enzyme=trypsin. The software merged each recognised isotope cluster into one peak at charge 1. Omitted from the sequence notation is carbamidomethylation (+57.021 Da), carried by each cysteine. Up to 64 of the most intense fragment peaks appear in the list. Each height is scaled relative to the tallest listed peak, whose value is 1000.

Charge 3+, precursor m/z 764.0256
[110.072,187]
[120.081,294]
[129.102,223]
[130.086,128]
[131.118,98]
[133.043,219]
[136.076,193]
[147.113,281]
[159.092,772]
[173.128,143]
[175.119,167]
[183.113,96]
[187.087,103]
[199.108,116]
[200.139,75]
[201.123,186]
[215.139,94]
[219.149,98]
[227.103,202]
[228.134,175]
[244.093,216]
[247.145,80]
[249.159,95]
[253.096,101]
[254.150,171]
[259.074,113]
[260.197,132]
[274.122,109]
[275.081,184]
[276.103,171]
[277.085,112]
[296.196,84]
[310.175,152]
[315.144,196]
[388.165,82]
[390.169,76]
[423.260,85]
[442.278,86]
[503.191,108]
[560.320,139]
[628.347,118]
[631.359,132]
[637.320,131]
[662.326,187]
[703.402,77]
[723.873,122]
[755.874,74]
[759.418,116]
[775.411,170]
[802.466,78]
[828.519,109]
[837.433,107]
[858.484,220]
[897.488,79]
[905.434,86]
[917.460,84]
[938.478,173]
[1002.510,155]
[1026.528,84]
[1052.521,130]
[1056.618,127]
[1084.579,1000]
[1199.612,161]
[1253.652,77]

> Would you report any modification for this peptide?
Yes, record oxidation on M4.

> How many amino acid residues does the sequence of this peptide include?
A total of 19 residues.

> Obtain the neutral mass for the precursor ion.
2289.055 Da [(m/z − 1.00728) × 3].

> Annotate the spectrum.
147.113,y_1+
310.175,y_2+
423.260,y_3+
560.320,y_4+
631.359,y_5+
759.418,y_6+
858.484,y_7+
1084.579,y_9+
1199.612,y_10+
315.144,b_3+
129.102,y_1-H2O+
130.086,y_1-NH3+
388.165,int. LCN
390.169,int. M[Oxidation]EL
503.191,int. CNLD
662.326,int. PEVQAH
110.072,Imm-H
133.043,Imm-C(cam)
136.076,Imm-Y
159.092,Imm-W

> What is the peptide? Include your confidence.
GAWM[Oxidation]ELCNLDPEVQAHLYK [almost certain, 99%]

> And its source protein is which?
alanine transaminase (LOC118272351, A0A9R0D8L3, Spodoptera frugiperda), residues 352 to 370; it is shared, with other genes numbering 1.

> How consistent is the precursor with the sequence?
Using the theoretical m/z of 764.0259, one obtains an error of -0.4 ppm.

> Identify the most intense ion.
The ion observed at m/z 1084.579 is y_9+. It represents the last 9 residues (PEVQAHLYK), charge 1+.

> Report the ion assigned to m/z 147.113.
m/z 147.113 = y_1+; the last residue (K), charge 1+.